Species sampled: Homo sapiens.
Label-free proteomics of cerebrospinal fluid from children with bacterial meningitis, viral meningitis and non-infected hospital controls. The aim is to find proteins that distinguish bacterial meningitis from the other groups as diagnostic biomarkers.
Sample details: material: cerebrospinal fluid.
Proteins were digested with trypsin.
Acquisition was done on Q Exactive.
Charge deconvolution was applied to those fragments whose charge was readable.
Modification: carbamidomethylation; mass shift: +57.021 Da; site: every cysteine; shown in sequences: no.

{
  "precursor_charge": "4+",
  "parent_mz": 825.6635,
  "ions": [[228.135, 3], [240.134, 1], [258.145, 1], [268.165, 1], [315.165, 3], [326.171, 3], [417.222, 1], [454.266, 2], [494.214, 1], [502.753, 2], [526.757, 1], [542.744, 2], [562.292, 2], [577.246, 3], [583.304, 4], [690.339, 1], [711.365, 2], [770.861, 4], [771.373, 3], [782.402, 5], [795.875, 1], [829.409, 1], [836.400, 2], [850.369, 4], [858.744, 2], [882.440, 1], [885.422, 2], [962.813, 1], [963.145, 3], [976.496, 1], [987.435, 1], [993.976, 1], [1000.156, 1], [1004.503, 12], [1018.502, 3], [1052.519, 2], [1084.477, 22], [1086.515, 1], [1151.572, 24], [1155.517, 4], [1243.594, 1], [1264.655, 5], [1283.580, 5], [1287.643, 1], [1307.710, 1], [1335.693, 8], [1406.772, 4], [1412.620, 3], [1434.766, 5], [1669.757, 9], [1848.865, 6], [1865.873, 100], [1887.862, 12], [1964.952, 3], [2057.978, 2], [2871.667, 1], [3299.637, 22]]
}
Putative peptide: no confident match